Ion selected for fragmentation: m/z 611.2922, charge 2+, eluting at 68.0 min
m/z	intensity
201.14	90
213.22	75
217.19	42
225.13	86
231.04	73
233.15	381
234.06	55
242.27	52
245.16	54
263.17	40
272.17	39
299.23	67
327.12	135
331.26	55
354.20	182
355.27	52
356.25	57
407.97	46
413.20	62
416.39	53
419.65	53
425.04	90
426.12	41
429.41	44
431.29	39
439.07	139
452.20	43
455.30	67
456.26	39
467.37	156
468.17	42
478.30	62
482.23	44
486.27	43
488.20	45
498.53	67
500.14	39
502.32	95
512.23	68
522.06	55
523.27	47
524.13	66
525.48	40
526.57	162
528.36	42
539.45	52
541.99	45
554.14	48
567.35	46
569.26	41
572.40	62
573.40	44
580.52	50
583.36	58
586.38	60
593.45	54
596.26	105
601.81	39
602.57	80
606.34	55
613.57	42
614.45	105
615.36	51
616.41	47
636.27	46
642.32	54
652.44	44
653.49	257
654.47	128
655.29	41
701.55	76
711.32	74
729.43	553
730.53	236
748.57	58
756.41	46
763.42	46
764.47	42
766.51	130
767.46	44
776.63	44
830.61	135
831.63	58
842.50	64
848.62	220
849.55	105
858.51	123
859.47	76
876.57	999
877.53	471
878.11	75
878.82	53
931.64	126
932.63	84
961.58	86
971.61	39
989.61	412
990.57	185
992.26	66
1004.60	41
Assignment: SHELFDFIVD
Probability: 99%
Modifications: none
Formula: C57H80N12O18
Theoretical neutral mass: 1220.5714 Da
Precursor error: -1.2 ppm
Share of listed intensity explained: 43%
Bond coverage: 7 of 9
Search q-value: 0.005
Measured neutral mass: 1220.570 Da
Order not shown by the fragments: S1-H2, V9-D10
What each peak is: 225.13 b2; 233.15 y2; 354.20 b3; 355.27 b3 isotope; 467.37 b4; 468.17 b4 isotope; 614.45 b5; 615.36 b5 isotope; 729.43 b6; 730.53 b6 isotope; 858.51 b7-H2O; 859.47 b7-H2O isotope; 876.57 b7; 877.53 b7 isotope; 961.58 a8; 971.61 b8-H2O; 989.61 b8; 990.57 b8 isotope

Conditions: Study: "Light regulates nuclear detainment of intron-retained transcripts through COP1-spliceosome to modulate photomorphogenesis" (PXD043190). Sample from Arabidopsis thaliana. Sample details: genotype: DCS4 overexpression (Flag tag); treatment: immunoprecipitation bait DCS4 (Flag tag). Proteolytic enzyme: trypsin. Fragment spectra were generated by HCD and measured on Orbitrap Fusion. Fragments were measured at unit resolution, so match them within 0.5 m/z.